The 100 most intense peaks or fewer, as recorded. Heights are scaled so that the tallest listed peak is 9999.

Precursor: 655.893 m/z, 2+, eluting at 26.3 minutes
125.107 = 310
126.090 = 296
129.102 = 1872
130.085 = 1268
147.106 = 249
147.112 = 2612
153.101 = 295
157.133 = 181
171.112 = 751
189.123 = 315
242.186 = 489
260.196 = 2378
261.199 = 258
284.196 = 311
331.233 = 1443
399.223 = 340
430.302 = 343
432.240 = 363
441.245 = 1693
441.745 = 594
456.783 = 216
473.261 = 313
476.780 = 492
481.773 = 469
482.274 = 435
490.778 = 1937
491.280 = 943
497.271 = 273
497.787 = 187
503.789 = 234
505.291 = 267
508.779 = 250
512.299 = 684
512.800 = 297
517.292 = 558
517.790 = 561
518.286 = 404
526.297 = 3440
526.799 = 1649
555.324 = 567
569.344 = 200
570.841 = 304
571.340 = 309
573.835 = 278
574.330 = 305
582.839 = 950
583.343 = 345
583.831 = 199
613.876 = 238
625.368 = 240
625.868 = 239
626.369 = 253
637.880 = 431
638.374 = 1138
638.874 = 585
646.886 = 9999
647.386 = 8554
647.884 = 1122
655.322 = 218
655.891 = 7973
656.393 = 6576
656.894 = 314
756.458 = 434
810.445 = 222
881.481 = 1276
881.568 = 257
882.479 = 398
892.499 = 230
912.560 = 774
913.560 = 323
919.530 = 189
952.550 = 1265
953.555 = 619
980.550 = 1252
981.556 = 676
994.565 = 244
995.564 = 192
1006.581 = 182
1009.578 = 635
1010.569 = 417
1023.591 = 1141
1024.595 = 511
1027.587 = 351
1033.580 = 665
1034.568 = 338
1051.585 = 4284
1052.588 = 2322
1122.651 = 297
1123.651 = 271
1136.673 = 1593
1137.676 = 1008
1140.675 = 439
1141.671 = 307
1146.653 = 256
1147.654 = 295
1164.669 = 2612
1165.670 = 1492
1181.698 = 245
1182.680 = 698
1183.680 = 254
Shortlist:
1) [Acetyl]-KLDRPTQVALK | highly likely, 85%
2) K[Acetyl]LDRPTQVALK | less likely, 5%
These differ only in where the modification sits.
Molecular formula: C58H103N17O17; Theoretical neutral mass: 1309.7718 Da; Share of listed intensity explained: 89%; Species: Flavobacterium johnsoniae
Matched peaks (best match):
  129.10 y1-H2O
  130.09 y1-NH3
  147.11 y1
  171.11 b1
  242.19 y2-H2O
  260.20 y2
  261.20 y2 M+1
  284.20 b2
  331.23 y3
  399.22 b3
  430.30 y4
  432.24 b7-H2O 2+
  441.25 b7 2+
  441.75 b7 2+ M+1
  456.78 y8 2+
  481.77 b8-H2O 2+
  482.27 internal LDRP
  490.78 b8 2+
  491.28 b8 2+ M+1
  497.27 internal PTQVA
  505.29 y9-H2O 2+
  517.29 b9-H2O 2+
  517.79 b9-H2O 2+ M+1
  526.30 b9 2+
  526.80 b9 2+ M+1
  555.32 b4
  570.84 y10 2+
  571.34 y10 2+ M+1
  573.84 b10-H2O 2+
  574.33 b10-NH3 2+
  582.84 b10 2+
  583.34 b10 2+ M+1
  646.89 p-H2O 2+
  647.39 p-H2O 2+ M+1
  647.88 p-H2O 2+ M+2
  655.89 p 2+
  656.39 p 2+ M+1
  656.89 p 2+ M+2
  756.46 y7
  881.48 b7
  882.48 b7 M+1
  912.56 y8
  913.56 y8 M+1
  952.55 a8
  953.56 a8 M+1
  980.55 b8
  981.56 b8 M+1
  1009.58 y9-H2O
  1023.59 a9
  1024.60 a9 M+1
  1027.59 y9
  1033.58 b9-H2O
  1034.57 b9-NH3
  1051.59 b9
  1052.59 b9 M+1
  1122.65 y10-H2O
  1123.65 y10-H2O M+1
  1136.67 a10
  1137.68 a10 M+1
  1140.68 y10
  1141.67 y10 M+1
  1146.65 b10-H2O
  1147.65 b10-H2O M+1
  1164.67 b10
  1165.67 b10 M+1

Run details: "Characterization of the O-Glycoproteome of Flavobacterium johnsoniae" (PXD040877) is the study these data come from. The analysed material came from Flavobacterium johnsoniae UW101. Conditions of this sample: strain: UW101; extract: SDS-PAGE gel bands, trypsin digest. Cleaved with trypsin. The mass spectrometer used for acquisition was Orbitrap Fusion Lumos.